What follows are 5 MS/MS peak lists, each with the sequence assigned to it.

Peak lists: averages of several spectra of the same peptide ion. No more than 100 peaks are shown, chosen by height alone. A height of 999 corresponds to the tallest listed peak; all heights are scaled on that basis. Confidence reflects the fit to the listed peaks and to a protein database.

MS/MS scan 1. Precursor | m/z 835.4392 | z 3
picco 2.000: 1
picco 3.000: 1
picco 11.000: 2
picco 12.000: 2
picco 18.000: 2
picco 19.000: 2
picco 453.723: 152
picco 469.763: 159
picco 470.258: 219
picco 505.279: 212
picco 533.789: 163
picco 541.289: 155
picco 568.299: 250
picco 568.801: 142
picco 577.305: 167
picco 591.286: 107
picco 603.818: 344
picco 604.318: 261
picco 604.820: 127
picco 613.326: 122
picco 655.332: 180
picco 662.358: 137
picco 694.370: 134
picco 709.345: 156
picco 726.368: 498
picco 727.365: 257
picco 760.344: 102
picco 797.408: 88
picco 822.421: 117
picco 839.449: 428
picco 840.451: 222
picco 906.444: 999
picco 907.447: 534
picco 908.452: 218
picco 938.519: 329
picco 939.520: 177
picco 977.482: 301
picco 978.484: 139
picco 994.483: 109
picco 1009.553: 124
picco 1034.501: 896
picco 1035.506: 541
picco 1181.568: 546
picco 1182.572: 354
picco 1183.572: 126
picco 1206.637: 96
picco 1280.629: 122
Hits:
#1 VIEAGANAIVAGSAVFGAPDYAEAIK | firm, 99%
Modifications: none
Fragment annotation: 906.444 -> y8, 1034.501 -> y10, 1181.568 -> y11, 1035.506 -> y10 isotope, 907.447 -> y8 isotope, 726.368 -> b8, 839.449 -> b9, 1182.572 -> y11 isotope, 938.519 -> b10, 977.482 -> y9, 727.365 -> b8 isotope, 840.451 -> b9 isotope, 470.258 -> b5, 908.452 -> y8 2nd isotope, 655.332 -> b7, 939.520 -> b10 isotope, 709.345 -> b8-NH3, 541.289 -> b6, 453.723 -> y8++, 978.484 -> y9 isotope, 694.370 -> y6, 1183.572 -> y11 2nd isotope, 1009.553 -> b11, 1280.629 -> y12, 822.421 -> b9-NH3, 591.286 -> y11++, 1206.637 -> b14-H2O

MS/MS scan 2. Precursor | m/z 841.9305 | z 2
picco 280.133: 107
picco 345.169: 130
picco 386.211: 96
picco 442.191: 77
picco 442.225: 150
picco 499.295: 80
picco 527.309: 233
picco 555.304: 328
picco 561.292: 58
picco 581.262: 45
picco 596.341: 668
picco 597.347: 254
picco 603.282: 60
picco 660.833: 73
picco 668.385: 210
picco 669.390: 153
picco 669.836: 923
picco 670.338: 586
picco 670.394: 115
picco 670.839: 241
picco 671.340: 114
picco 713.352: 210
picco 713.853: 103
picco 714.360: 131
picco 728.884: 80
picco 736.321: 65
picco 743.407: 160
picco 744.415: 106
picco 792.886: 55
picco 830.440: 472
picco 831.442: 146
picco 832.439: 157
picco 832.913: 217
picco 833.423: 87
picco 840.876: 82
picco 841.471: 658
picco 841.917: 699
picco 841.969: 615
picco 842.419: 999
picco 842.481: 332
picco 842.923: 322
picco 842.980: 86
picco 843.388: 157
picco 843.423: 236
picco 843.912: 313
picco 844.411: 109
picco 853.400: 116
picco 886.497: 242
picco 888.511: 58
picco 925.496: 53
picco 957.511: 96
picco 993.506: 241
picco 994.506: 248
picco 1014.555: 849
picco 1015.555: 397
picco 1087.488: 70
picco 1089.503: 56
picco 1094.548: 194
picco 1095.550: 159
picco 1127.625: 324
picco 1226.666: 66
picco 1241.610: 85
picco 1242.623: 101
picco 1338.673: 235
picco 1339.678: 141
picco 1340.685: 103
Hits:
#1 VSASPFTYSFPLGPGR | firm, 99%
Modifications: none
Fragment annotation: 842.419 -> precursor++ isotope, 669.836 -> y12++, 841.917 -> precursor++, 596.341 -> y6, 670.338 -> y12++ isotope, 830.440 -> y8, 842.923 -> precursor++ 2nd isotope, 597.347 -> y6 isotope, 994.506 -> y9 isotope, 670.839 -> y12++ 2nd isotope, 993.506 -> y9, 843.423 -> precursor++ 3rd isotope, 1338.673 -> y12, 832.913 -> precursor-H2O++, 713.352 -> y13++, 1094.548 -> y10, 743.407 -> y7, 1095.550 -> y10 isotope, 442.225 -> b5, 831.442 -> y8 isotope, 1339.678 -> y12 isotope, 714.360 -> y13++ 2nd isotope, 345.169 -> b4, 853.400 -> b8, 671.340 -> y12++ 3rd isotope, 744.415 -> y7 isotope, 1340.685 -> y12 2nd isotope, 713.853 -> y13++ isotope, 1242.623 -> y11 isotope, 386.211 -> y4, 833.423 -> precursor-H2O++ isotope, 1241.610 -> y11, 499.295 -> y5, 660.833 -> y12-H2O++, 1087.488 -> b10

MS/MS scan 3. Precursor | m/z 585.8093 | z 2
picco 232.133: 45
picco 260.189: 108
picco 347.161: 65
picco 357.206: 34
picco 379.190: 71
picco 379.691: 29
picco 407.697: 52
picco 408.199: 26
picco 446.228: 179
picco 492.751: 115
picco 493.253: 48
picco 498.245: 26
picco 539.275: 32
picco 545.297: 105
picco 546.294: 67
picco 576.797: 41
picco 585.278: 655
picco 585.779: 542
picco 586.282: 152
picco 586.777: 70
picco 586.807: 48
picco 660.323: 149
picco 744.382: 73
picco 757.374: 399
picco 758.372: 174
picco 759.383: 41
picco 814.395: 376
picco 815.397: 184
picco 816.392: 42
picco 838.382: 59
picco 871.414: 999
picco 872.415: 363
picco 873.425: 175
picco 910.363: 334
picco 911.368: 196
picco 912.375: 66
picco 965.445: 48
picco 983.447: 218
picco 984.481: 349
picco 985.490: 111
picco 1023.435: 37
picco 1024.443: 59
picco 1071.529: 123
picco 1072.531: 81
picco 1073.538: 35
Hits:
#1 VSLGGPDVVDGR | firm, 99%
Modifications: none
Fragment annotation: 871.414 -> y9, 757.374 -> y7, 814.395 -> y8, 872.415 -> y9 isotope, 984.481 -> y10, 815.397 -> y8 isotope, 446.228 -> y4, 873.425 -> y9 2nd isotope, 758.372 -> y7 isotope, 660.323 -> y6, 1071.529 -> y11, 492.751 -> y10++, 985.490 -> y10 isotope, 545.297 -> y5, 1072.531 -> y11 isotope, 379.190 -> y7++, 546.294 -> y5 isotope, 347.161 -> y3, 407.697 -> y8++, 493.253 -> y10++ isotope, 232.133 -> y2, 816.392 -> y8 2nd isotope, 576.797 -> precursor-H2O++, 759.383 -> y7 2nd isotope, 1073.538 -> y11 2nd isotope, 357.206 -> b4, 379.691 -> y7++ isotope, 408.199 -> y8++ isotope

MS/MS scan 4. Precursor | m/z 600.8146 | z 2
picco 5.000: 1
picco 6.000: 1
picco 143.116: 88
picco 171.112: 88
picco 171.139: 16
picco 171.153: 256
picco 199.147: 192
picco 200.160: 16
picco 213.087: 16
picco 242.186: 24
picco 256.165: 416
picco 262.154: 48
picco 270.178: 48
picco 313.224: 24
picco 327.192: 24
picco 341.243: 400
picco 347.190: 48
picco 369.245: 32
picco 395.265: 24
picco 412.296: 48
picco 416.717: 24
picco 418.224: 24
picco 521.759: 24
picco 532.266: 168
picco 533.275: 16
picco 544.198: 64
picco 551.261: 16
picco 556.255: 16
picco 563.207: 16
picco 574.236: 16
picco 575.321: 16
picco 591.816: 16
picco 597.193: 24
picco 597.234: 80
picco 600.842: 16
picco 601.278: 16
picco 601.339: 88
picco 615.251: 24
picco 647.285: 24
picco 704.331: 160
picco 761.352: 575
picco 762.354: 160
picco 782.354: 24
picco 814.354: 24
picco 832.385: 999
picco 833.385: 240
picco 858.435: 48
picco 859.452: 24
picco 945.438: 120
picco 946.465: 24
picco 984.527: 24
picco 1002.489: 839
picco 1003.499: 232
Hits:
#1 VVGIAGGDGGAEAK | firm, 99%
Modifications: none
Fragment annotation: 832.385 -> y10, 1002.489 -> y12, 761.352 -> y9, 256.165 -> b3, 171.153 -> a2, 833.385 -> y10 isotope, 1003.499 -> y12 isotope, 199.147 -> b2, 532.266 -> y6, 704.331 -> y8, 762.354 -> y9 isotope, 945.438 -> y11, 143.116 -> int. GI-CO, 171.112 -> int. GI, 270.178 -> int. VGI, 347.190 -> y3, 369.245 -> b4, 418.224 -> y4, 647.285 -> y7, 814.354 -> y10-H2O, 533.275 -> y6 isotope, 551.261 -> y13++, 591.816 -> precursor-H2O++

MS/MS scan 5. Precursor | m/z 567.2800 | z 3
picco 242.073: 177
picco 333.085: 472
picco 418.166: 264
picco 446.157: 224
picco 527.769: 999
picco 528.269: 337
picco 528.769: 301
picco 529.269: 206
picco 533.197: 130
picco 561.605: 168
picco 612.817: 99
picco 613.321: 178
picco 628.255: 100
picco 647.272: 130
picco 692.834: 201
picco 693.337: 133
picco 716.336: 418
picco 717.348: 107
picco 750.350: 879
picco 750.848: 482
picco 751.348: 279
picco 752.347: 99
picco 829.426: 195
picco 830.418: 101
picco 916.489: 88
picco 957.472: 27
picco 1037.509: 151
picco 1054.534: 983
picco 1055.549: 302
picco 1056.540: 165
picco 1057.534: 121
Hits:
#1 TVDC[Carbamidomethyl]GIPQLSMHSVR | firm, 99%
Modifications: carbamidomethylation on C4
Fragment annotation: 527.769 -> y9++, 1054.534 -> y9, 750.350 -> y13++, 750.848 -> y13++ isotope, 333.085 -> int. DC[Carbamidomethyl]G, 716.336 -> y6, 528.269 -> y9++ isotope, 1055.549 -> y9 isotope, 528.769 -> y9++ 2nd isotope, 751.348 -> y13++ 2nd isotope, 446.157 -> int. DC[Carbamidomethyl]GI, 529.269 -> y9++ 3rd isotope, 692.834 -> y12++, 829.426 -> y7, 561.605 -> precursor-NH3+++, 1056.540 -> y9 2nd isotope, 1037.509 -> y9-NH3, 693.337 -> y12++ isotope, 533.197 -> b5, 1057.534 -> y9 3rd isotope, 717.348 -> y6 isotope, 830.418 -> y7 isotope, 628.255 -> b6-H2O, 612.817 -> y11++, 957.472 -> y8

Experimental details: Taxonomy: Zea mays. Spectra were acquired by CID fragmentation.